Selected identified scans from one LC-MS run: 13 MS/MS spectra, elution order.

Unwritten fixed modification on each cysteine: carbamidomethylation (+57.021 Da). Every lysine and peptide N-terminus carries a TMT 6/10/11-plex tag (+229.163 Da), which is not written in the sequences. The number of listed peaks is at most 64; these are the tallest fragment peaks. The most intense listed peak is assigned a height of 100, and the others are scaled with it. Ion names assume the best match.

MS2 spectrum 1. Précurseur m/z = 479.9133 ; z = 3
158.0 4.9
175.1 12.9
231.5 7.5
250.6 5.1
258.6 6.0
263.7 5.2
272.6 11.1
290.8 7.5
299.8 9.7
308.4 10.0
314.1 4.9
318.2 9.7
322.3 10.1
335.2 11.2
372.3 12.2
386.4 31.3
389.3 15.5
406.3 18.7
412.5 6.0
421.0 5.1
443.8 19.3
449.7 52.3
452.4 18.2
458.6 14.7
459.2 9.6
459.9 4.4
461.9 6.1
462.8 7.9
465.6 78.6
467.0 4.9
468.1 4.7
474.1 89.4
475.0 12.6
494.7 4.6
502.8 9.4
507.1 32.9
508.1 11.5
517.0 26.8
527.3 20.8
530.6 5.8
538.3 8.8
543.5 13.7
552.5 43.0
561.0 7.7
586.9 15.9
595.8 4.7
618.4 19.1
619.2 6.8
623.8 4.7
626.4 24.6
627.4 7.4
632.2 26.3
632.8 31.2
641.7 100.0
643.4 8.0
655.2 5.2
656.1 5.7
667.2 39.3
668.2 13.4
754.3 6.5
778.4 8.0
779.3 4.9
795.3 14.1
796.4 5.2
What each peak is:
- 175.1: y1 +R
- 335.2: y2 +C
- 406.3: y3 +A
- 507.1: y4 +T
- 667.2: y5 +C
- 795.3: y6 +Q
- 272.6: b3²⁺ +RGT
- 643.4: b4 +V
- 322.3: b4²⁺
- 517.0: b7²⁺ +QCT
- 552.5: b8²⁺ +A
- 158.0: y1-NH3
- 318.2: y2-NH3
- 626.4: b4-NH3
- 543.5: b8-H2O²⁺
- 386.4: b5²⁺ or b1
- 389.3: y6-H2O²⁺ or y3-NH3
- 474.1: prec-H2O³⁺
- 508.1: y4 isotope
- 627.4: b4-NH3 isotope
- 668.2: y5 isotope
- 796.4: y6 isotope
Putative peptide: RGTVQCTACR
Certainty: high, 99%
Molecular formula: C53[13C]4H101N20[15N]O18S2
Error: +0.1 ppm
Cleavages seen: 7 of 9
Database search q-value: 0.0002
Protein match: E3 ubiquitin-protein ligase HERC2 (PAPYR_6903, A0ABQ8UH86)
Taxon: Paratrimastix pyriformis

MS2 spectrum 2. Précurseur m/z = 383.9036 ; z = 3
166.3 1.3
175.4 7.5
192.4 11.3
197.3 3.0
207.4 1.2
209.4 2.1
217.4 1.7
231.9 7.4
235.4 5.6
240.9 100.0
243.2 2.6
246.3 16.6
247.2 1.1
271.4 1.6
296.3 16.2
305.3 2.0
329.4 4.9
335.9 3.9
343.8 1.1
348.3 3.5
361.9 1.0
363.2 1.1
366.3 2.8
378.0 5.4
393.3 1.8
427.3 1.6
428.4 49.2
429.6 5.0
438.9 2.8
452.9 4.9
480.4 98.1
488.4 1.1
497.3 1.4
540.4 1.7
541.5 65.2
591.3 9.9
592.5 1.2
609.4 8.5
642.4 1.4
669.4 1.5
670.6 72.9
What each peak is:
- 175.4: y1 +R
- 246.3: y2 +A
- 192.4: y3²⁺ +H
- 480.4: y4 +P
- 240.9: y4²⁺
- 609.4: y5 +E
- 305.3: y5²⁺
- 329.4: b1 +V
- 428.4: b2 +V
- 541.5: b3 +I
- 670.6: b4 +E
- 335.9: b4²⁺
- 452.9: b6²⁺ +PH
- 366.3: y3-NH3
- 296.3: y5-H2O²⁺
- 378.0: prec-H2O³⁺
- 429.6: b2 isotope
Putative peptide: VVIEPHAR
Certainty: high, 99%
Molecular formula: C49[13C]4H89N14[15N]O13
Error: +1.8 ppm
Cleavages seen: 7 of 7
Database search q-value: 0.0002
Protein match: rRNA 2'-O-methyltransferase fibrillarin (PAPYR_3237, A0ABQ8UQ75)
Taxon: Paratrimastix pyriformis

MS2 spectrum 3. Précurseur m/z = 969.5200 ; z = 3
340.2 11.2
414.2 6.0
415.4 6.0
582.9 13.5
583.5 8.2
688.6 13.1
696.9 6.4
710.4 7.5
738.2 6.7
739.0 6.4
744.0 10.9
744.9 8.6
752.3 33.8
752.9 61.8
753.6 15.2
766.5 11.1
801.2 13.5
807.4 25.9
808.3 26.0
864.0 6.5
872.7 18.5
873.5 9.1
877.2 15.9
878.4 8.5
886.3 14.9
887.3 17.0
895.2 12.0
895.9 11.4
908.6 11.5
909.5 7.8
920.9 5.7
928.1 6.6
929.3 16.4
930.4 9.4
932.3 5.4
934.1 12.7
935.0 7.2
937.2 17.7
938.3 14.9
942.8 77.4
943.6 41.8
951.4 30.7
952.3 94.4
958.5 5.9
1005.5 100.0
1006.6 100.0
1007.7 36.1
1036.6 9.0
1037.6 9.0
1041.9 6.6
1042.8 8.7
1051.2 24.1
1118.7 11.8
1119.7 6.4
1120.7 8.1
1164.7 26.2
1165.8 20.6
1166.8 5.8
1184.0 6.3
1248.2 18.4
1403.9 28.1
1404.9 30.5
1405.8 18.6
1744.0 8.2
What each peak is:
- 414.2: y4
- 710.4: y7 +PAQ
- 807.4: y8 +P
- 1005.5: y10 +PT
- 1118.7: y11 +I
- 1403.9: y14 +PST
- 1036.6: b8
- 1164.7: b9 +Q
- 582.9: b9²⁺
- 688.6: b11²⁺ +PN
- 752.3: b12²⁺ +Q
- 801.2: b13²⁺ +P
- 895.2: b15²⁺ +ST
- 951.4: b16²⁺ +I
- 942.8: b16-H2O²⁺
- 766.5: b5 or y15²⁺
- 908.6: y9 or b7
- 1119.7: y11 isotope
- 1165.8: b9 isotope
- 1404.9: y14 isotope
Putative peptide: ATVHQAAQQPNQPSTIPTPPAQPAAR
Certainty: fairly high, 90%
Molecular formula: C123[13C]4H205N38[15N]O39
Error: +0.7 ppm
Cleavages seen: 10 of 25
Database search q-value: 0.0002
Protein match: Uncharacterized protein (PAPYR_8131, A0ABQ8UB89)
Taxon: Paratrimastix pyriformis

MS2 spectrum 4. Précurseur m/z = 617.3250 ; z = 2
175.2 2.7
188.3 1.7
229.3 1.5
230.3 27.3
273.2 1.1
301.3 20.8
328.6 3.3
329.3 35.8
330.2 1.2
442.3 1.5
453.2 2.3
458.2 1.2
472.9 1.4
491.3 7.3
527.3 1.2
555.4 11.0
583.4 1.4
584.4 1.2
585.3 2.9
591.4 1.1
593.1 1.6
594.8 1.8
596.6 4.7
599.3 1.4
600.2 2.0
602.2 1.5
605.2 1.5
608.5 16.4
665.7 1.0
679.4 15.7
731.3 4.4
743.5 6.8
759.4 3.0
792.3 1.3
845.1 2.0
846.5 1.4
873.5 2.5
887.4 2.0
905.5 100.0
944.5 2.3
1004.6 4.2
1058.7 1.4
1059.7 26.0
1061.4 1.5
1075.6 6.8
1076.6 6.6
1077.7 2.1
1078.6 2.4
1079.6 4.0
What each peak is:
- 175.2: y1 +R
- 679.4: y6
- 905.5: y8 +PE
- 453.2: y8²⁺
- 329.3: b1 +V
- 555.4: b3 +PE
- 759.4: b5 +GF
- 873.5: b6 +N
- 944.5: b7 +A
- 1059.7: b8 +D
- 301.3: a1
- 608.5: prec-H2O²⁺
Putative peptide: VPEGFNADR
Certainty: high, 99%
Molecular formula: C51[13C]4H85N14[15N]O17
Error: +0.2 ppm
Cleavages seen: 6 of 8
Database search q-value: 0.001
Protein match: Major facilitator superfamily (MFS) profile domain-containing protein (PAPYR_9444, A0ABQ8UDY6)
Taxon: Paratrimastix pyriformis

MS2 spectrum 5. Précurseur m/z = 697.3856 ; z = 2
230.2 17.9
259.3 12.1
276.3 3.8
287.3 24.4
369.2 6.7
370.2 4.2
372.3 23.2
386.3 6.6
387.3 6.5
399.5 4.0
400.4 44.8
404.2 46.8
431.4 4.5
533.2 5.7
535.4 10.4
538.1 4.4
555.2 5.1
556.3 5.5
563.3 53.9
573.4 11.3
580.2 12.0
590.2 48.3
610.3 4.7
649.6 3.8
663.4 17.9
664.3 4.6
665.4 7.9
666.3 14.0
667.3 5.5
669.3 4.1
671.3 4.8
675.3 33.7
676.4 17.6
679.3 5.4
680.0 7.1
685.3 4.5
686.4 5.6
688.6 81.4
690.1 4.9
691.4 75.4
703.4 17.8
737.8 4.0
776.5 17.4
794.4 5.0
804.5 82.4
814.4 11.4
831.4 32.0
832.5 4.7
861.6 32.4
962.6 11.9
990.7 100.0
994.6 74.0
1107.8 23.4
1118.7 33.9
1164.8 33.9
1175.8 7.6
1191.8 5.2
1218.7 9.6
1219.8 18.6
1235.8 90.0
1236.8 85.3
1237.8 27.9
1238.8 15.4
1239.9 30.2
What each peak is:
- 276.3: y2 +TR
- 404.2: y3 +Q
- 533.2: y4 +E
- 590.2: y5 +G
- 703.4: y6 +I
- 831.4: y7 +Q
- 994.6: y8 +Y
- 1107.8: y9 +L
- 287.3: b1 +G
- 400.4: b2 +L
- 563.3: b3 +Y
- 691.4: b4 +Q
- 804.5: b5 +I
- 861.6: b6 +G
- 990.7: b7 +E
- 1118.7: b8 +Q
- 1219.8: b9 +T
- 386.3: y3-H2O
- 573.4: y5-NH3
- 685.3: y6-H2O
- 686.4: y6-NH3
- 814.4: y7-NH3
- 259.3: a1
- 372.3: a2
- 535.4: a3
- 663.4: a4
- 776.5: a5
- 962.6: a7
- 1191.8: a9
- 688.6: prec-H2O²⁺
- 832.5: y7 isotope
Putative peptide: GLYQIGEQTR
Certainty: high, 99%
Molecular formula: C58[13C]4H101N16[15N]O19
Error: +0.2 ppm
Cleavages seen: 9 of 9
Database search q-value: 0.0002
Protein match: Nuclear pore protein (PAPYR_2077, A0ABQ8UST2)
Taxon: Paratrimastix pyriformis

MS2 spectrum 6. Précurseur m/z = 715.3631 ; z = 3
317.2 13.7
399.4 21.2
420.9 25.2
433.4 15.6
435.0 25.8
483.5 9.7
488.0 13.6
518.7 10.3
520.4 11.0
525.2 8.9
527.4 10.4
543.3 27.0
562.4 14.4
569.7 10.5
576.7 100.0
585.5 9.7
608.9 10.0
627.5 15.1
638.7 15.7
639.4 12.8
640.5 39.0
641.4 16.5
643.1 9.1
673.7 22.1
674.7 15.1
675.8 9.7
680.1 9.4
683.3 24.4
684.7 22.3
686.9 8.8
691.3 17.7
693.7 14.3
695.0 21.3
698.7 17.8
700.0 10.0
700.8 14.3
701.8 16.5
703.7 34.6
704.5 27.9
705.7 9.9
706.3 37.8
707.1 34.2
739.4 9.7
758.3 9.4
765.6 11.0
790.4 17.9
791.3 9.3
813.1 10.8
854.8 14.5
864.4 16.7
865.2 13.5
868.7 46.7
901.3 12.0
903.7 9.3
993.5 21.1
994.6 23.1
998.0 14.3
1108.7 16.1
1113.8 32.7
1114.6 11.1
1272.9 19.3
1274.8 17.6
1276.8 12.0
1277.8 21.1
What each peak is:
- 520.4: y4
- 706.3: y5 +W
- 864.4: y7 +SA
- 993.5: y8 +E
- 1108.7: y9 +D
- 1276.8: y11 +PA
- 638.7: y11²⁺
- 399.4: b6²⁺
- 868.7: b7 +A
- 435.0: b7²⁺
- 483.5: b8²⁺ +P
- 518.7: b9²⁺ +A
- 576.7: b10²⁺ +D
- 640.5: b11²⁺ +E
- 684.7: b12²⁺ +S
- 813.1: b14²⁺ +AW
- 683.3: b5-NH3
Putative peptide: RDAAGPAPADESAWTFPR
Certainty: high, 99%
Molecular formula: C92[13C]4H143N26[15N]O29
Error: +1.2 ppm
Cleavages seen: 9 of 17
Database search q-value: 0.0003
Protein match: Kinesin-associated protein 3 (PAPYR_283, A0ABQ8UZ41)
Taxon: Paratrimastix pyriformis

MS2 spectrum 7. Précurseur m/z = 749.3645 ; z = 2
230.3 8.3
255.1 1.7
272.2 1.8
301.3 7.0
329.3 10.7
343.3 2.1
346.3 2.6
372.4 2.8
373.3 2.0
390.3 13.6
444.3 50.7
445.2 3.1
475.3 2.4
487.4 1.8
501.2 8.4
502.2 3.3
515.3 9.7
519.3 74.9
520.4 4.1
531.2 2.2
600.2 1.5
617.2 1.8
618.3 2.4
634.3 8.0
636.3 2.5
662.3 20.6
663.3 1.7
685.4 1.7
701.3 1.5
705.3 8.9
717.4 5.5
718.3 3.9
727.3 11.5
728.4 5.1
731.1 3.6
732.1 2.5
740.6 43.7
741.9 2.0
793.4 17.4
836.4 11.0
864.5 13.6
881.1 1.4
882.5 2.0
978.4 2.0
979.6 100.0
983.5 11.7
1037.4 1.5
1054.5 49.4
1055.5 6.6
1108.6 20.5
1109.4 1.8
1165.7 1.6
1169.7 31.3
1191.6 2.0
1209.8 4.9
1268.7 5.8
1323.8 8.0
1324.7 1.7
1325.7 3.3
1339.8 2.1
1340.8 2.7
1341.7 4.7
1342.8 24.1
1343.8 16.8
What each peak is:
- 390.3: y3 +TNR
- 519.3: y4 +E
- 634.3: y5 +D
- 705.3: y6 +A
- 836.4: y7 +M
- 983.5: y8 +F
- 1054.5: y9 +A
- 1169.7: y10 +D
- 329.3: b1 +V
- 444.3: b2 +D
- 515.3: b3 +A
- 662.3: b4 +F
- 793.4: b5 +M
- 864.5: b6 +A
- 979.6: b7 +D
- 1108.6: b8 +E
- 1209.8: b9 +T
- 1323.8: b10 +N
- 501.2: y4-H2O
- 1191.6: b9-H2O
- 301.3: a1
- 487.4: a3
- 740.6: prec-H2O²⁺
- 445.2: b2 isotope
- 520.4: y4 isotope
- 663.3: b4 isotope
- 1055.5: y9 isotope
- 1109.4: b8 isotope
- 1324.7: b10 isotope
Putative peptide: VDAFMADETNR
Certainty: high, 99%
Molecular formula: C60[13C]4H101N16[15N]O22S
Error: +0.8 ppm
Cleavages seen: 10 of 10
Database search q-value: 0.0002
Protein match: Ubiquitinconjugating enzyme subfamily protein (PAPYR_6789, A0ABQ8UK41)
Taxon: Paratrimastix pyriformis

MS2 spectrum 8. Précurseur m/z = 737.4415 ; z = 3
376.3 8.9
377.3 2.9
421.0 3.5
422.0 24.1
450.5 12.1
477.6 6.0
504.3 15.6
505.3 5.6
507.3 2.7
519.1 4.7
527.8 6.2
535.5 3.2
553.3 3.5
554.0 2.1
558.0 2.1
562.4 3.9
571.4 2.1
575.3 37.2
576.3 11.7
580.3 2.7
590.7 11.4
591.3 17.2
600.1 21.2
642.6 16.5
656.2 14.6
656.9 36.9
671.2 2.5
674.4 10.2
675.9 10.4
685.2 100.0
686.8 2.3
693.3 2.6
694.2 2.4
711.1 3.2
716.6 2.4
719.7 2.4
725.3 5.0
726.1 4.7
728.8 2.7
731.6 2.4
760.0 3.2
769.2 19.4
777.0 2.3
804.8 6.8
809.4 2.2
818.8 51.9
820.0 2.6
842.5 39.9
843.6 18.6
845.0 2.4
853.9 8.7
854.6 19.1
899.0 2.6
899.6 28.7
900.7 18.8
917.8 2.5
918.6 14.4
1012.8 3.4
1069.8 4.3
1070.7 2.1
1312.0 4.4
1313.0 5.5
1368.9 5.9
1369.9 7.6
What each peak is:
- 376.3: y1 +K
- 504.3: y2 +Q
- 575.3: y3 +A
- 674.4: y4 +V
- 842.5: y6 +PA
- 422.0: y6²⁺
- 899.6: y7 +G
- 450.5: y7²⁺
- 1012.8: y8 +L
- 1069.8: y9 +G
- 535.5: y9²⁺
- 580.3: b3 +NVH
- 693.3: b4 +I
- 527.8: b7²⁺ +FLT
- 571.4: b8²⁺ +S
- 600.1: b9²⁺ +G
- 656.2: b10²⁺ +L
- 1368.9: b11 +G
- 685.2: b11²⁺
- 769.2: b13²⁺ +PA
- 818.8: b14²⁺ +V
- 853.9: b15²⁺ +A
- 675.9: b11-H2O²⁺
- 591.3: b9-NH3²⁺ or b9-H2O²⁺
- 377.3: y1 isotope
- 505.3: y2 isotope
- 576.3: y3 isotope
- 843.6: y6 isotope
- 900.7: y7 isotope
- 1070.7: y9 isotope
Putative peptide: NVHIFLTSGLGPAVAQK
Certainty: high, 99%
Molecular formula: C96[13C]8H170N24[15N]2O26
Error: +1.7 ppm
Cleavages seen: 11 of 16
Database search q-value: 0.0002
Protein match: Uncharacterized protein (PAPYR_829, A0ABQ8UW42)
Taxon: Paratrimastix pyriformis

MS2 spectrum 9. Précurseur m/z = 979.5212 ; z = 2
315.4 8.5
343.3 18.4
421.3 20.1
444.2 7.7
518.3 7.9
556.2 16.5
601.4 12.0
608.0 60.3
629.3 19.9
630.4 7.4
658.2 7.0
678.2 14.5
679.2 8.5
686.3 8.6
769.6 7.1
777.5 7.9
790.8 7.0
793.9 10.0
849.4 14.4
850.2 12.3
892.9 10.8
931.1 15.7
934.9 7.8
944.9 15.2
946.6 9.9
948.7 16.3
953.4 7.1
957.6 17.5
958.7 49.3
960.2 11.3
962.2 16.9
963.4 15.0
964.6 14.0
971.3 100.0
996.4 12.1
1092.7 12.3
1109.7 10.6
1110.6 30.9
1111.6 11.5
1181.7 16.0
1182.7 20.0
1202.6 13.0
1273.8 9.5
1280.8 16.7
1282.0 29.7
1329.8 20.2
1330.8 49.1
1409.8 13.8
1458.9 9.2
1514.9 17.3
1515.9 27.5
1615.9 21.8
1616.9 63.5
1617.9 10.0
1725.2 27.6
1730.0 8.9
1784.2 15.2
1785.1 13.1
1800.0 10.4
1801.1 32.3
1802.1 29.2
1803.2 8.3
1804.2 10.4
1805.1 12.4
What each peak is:
- 421.3: y3 +FVR
- 777.5: y6 +VQE
- 1109.7: y9 +NFA
- 1329.8: y11 +GY
- 1514.9: y13 +GQ
- 1615.9: y14 +T
- 343.3: b1 +L
- 444.2: b2 +T
- 686.3: b5 +GQG
- 849.4: b6 +Y
- 1110.6: b8 +NF
- 1181.7: b9 +A
- 1280.8: b10 +V
- 946.6: b7-NH3
- 1092.7: b8-H2O
- 315.4: a1
- 601.4: a4
- 1111.6: b8 isotope
Putative peptide: LTGQGYNFAVQEFVR
Certainty: high, 99%
Molecular formula: C87[13C]4H137N22[15N]O25
Error: +0.9 ppm
Cleavages seen: 9 of 14
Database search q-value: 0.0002
Protein match: TBC1 domain family member 31 (PAPYR_2351, A0ABQ8UQ72)
Taxon: Paratrimastix pyriformis

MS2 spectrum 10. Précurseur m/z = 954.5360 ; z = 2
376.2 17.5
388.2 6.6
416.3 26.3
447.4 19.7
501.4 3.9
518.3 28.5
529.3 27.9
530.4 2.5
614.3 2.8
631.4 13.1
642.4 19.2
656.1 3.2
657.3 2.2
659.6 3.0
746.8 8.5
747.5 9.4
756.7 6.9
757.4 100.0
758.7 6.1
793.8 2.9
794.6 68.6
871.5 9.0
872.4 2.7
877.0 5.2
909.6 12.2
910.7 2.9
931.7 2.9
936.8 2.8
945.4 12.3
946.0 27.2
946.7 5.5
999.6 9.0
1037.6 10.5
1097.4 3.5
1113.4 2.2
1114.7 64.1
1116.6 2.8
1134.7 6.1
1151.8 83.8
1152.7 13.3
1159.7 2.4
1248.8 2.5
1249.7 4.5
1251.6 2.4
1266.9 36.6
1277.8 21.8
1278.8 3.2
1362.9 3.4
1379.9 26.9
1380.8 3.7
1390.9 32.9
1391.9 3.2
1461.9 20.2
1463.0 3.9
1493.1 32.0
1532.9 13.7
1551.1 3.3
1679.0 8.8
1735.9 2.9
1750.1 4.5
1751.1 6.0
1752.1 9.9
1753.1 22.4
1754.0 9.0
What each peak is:
- 376.2: y1 +K
- 447.4: y2 +A
- 518.3: y3 +A
- 631.4: y4 +I
- 794.6: y5 +Y
- 909.6: y6 +D
- 1037.6: y7 +Q
- 1151.8: y8 +N
- 1266.9: y9 +D
- 1379.9: y10 +L
- 1493.1: y11 +L
- 746.8: y11²⁺
- 416.3: b1 +W
- 529.3: b2 +L
- 642.4: b3 +L
- 757.4: b4 +D
- 871.5: b5 +N
- 999.6: b6 +Q
- 1114.7: b7 +D
- 1277.8: b8 +Y
- 1390.9: b9 +I
- 1461.9: b10 +A
- 1532.9: b11 +A
- 1134.7: y8-NH3
- 1248.8: y9-H2O
- 388.2: a1
- 945.4: prec-H2O²⁺
- 530.4: b2 isotope
- 872.4: b5 isotope
- 910.7: y6 isotope
- 1152.7: y8 isotope
- 1278.8: b8 isotope
- 1380.8: y10 isotope
- 1391.9: b9 isotope
- 1463.0: b10 isotope
Putative peptide: WLLDNQDYIAAK
Certainty: high, 99%
Molecular formula: C83[13C]8H140N18[15N]2O24
Error: +0.8 ppm
Cleavages seen: 11 of 11
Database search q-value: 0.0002
Protein match: Pyruvate:ferredoxin oxidoreductase (PAPYR_7937, A0ABQ8UEB4)
Taxon: Paratrimastix pyriformis

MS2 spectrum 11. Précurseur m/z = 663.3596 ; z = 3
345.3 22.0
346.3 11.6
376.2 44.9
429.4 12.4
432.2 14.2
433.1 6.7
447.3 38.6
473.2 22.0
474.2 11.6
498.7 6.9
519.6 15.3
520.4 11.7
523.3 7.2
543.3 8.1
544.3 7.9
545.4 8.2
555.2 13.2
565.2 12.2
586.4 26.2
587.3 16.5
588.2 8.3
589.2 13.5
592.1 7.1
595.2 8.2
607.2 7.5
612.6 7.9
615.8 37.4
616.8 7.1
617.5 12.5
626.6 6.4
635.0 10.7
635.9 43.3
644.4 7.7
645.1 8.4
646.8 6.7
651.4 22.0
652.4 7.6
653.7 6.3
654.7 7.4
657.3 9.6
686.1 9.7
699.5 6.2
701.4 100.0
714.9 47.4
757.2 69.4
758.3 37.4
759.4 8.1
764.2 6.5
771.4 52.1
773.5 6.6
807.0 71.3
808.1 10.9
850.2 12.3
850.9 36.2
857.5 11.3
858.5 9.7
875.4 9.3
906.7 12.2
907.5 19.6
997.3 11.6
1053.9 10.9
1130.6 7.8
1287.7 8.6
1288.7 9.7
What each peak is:
- 376.2: y1 +K
- 447.3: y2 +A
- 617.5: y4 +GL
- 345.3: b1 +D
- 589.2: b3 +PM[+15.9949]
- 498.7: b6²⁺ +IYM
- 555.2: b7²⁺ +I
- 714.9: b10²⁺ +DFG
- 771.4: b11²⁺ +L
- 807.0: b12²⁺ +A
- 429.4: y2-H2O
- 543.3: y3-NH3
- 635.0: y9-H2O²⁺
Putative peptide: DPM[+15.9949]IYMIDFGLAK
Certainty: fairly high, 85%
Alternatives: DPMIYM[+15.9949]IDFGLAK [very low, 5%]
Molecular formula: C86[13C]8H148N16[15N]2O24S2
Error: +0.3 ppm
Cleavages seen: 8 of 12
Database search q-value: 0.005
Protein match: non-specific serine/threonine protein kinase (PAPYR_1119, A0ABQ8UTM3)
Taxon: Paratrimastix pyriformis

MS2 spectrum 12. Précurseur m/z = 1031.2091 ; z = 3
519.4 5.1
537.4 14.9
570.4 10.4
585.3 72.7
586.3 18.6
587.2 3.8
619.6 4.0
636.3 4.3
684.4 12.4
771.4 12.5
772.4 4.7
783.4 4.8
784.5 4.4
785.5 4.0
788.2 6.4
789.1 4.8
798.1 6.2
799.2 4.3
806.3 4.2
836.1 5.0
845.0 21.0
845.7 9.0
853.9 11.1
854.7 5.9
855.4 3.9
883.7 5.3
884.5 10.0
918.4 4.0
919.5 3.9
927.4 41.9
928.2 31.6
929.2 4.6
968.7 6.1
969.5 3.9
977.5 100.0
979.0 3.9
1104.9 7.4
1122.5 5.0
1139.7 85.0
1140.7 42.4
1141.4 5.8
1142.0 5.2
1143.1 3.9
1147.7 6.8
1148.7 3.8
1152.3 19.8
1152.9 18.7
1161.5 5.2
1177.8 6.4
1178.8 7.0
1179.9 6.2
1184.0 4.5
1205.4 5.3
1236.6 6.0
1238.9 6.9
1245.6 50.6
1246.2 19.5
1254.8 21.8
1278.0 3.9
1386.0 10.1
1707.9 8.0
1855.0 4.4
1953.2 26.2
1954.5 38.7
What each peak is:
- 585.3: y5
- 684.4: y6 +V
- 771.4: y7 +S
- 884.5: y8 +I
- 1139.7: y11 +PGT
- 570.4: y11²⁺
- 1238.9: y12 +V
- 1386.0: y13 +F
- 806.3: b6
- 1147.7: b9 +LDI
- 853.9: b14²⁺
- 927.4: b15²⁺ +F
- 1953.2: b16 +V
- 977.5: b16²⁺
- 845.0: b14-H2O²⁺
- 1152.3: b20-H2O²⁺
- 586.3: y5 isotope
- 772.4: y7 isotope
- 1140.7: y11 isotope
- 1148.7: b9 isotope
Putative peptide: AMLSSSLDIDDESIFVPGTISVPVDVR
Certainty: fairly high, 90%
Molecular formula: C133[13C]4H224N31[15N]O46S
Error: +1.8 ppm
Cleavages seen: 9 of 26
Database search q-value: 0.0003
Protein match: DUF541 domain-containing protein (PAPYR_2589, A0ABQ8UTR7)
Taxon: Paratrimastix pyriformis

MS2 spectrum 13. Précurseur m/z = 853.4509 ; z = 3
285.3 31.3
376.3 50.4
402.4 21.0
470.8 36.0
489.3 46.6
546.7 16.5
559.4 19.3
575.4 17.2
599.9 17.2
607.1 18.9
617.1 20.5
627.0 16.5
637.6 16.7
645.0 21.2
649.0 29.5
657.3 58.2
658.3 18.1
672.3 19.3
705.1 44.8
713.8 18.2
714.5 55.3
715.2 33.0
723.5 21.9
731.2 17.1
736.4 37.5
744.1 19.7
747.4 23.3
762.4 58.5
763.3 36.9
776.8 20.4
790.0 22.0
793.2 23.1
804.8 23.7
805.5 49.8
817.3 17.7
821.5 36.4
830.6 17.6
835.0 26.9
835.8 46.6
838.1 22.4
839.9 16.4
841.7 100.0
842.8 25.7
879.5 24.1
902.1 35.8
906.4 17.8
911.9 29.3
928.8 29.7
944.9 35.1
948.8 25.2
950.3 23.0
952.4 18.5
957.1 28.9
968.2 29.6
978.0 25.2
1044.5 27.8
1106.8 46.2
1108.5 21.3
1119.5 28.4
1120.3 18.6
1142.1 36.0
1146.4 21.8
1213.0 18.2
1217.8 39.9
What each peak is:
- 736.4: y6
- 835.8: y7 +V
- 950.3: y8 +D
- 657.3: y11²⁺ +SLY
- 902.1: y16²⁺
- 1044.5: y19²⁺ +VDA
- 804.8: b14²⁺
- 911.9: b16²⁺ +DV
- 1106.8: b19²⁺ +EFL
- 1142.1: b20²⁺ +A
Putative peptide: VAAVDALASSMSLYDVEFLATR
Certainty: fairly high, 90%
Molecular formula: C111[13C]4H185N26[15N]O36S
Error: +0.3 ppm
Cleavages seen: 8 of 21
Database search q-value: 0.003
Protein match: SCY1 protein kinase (PAPYR_95, A0ABQ8UYN6)
Taxon: Paratrimastix pyriformis

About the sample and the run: The sample was taken from Paratrimastix pyriformis. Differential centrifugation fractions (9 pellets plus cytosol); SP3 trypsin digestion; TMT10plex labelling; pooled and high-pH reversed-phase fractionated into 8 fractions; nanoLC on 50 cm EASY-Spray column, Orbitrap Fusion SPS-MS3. Sample details: material: cells; tmt channels: differential centrifugation subcellular fractions (LOPIT). For digestion, trypsin was used. MS instrument: Orbitrap Fusion | fragmentation: CID. The fragment scans are low resolution (about ±0.5 m/z).